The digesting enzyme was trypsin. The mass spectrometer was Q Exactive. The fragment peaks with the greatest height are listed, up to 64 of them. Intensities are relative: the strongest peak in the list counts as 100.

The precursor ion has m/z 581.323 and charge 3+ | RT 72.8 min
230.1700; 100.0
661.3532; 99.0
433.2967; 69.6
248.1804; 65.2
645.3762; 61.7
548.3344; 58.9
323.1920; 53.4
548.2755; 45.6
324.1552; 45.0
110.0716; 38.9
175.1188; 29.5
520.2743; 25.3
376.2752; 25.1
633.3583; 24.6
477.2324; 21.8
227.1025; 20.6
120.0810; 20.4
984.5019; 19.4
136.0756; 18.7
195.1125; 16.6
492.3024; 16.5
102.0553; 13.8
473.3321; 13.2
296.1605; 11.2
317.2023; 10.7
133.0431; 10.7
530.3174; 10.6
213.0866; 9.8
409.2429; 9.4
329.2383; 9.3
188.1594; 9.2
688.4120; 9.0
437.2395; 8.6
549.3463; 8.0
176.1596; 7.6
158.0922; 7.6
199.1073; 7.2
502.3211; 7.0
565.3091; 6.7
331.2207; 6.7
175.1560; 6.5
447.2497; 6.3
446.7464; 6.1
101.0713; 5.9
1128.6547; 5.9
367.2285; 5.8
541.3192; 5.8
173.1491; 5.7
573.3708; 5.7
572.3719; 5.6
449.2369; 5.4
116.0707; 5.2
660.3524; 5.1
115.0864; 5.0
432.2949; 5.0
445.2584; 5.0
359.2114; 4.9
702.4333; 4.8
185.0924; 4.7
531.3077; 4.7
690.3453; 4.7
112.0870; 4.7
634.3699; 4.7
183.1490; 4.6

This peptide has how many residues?
Residue count: 12.

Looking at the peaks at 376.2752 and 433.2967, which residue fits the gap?
The peaks are 57.0215 apart, matching glycine (G) with residue mass 57.0215.

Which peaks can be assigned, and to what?
imm. E (102.0553) | imm. C(cam) (133.0431) | int PN[Deamidated]-CO (185.0924) | int PP (195.1125) | int PE-CO (199.1073) | int PN[Deamidated] (213.0866) | int PE (227.1025) | intact tag (230.1700) | b1 (317.2023) | y4++ (323.1920) | int PPE (324.1552) | y1 (376.2752) | y2 (433.2967) | int LPPE (437.2395) | a2 (449.2369) | b2 (477.2324) | a3 (520.2743) | a4 (633.3583) | y4 (645.3762) | b4 (661.3532) | b7 (984.5019)

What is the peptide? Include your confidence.
1) [TMT6plex]-SC[Carbamidomethyl]ALPPELPN[Deamidated]GK[TMT6plex] [0.98]

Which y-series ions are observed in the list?
y1, y2 and y4.